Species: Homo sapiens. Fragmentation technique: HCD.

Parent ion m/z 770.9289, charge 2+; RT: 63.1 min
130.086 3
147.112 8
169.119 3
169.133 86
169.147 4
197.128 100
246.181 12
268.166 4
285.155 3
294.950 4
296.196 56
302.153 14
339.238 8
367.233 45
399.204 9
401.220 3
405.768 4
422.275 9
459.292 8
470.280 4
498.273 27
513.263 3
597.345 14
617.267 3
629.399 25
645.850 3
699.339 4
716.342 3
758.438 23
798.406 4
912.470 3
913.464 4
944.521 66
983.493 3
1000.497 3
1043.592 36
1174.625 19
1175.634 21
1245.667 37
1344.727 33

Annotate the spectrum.
y1-NH3: 130.086
y1: 147.112
a2: 169.133
b2: 197.128
y2: 246.181
int(GLN): 285.155
b3: 296.196
int(VAM): 302.153
a4: 339.238
b4: 367.233
int(VVAM): 401.220
y4: 459.292
a5: 470.280
b5: 498.273
b6: 597.345
y6: 629.399
y7: 758.438
b8: 912.470
y8: 944.521
y9: 1043.592
y10: 1174.625
y10 M+1: 1175.634
y11: 1245.667
y12: 1344.727

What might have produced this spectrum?
PVVAMVWEGLNVVK 0.99

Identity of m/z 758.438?
m/z: 758.438 | Ion: y7 | Description: the last 7 residues (EGLNVVK), charge 1+

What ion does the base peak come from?
That's b2 at m/z 197.128, in other words the first 2 residues (PV), charge 1+.

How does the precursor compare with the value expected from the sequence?
Taking 770.9314 as the calculated m/z, the error equals -3.3 ppm.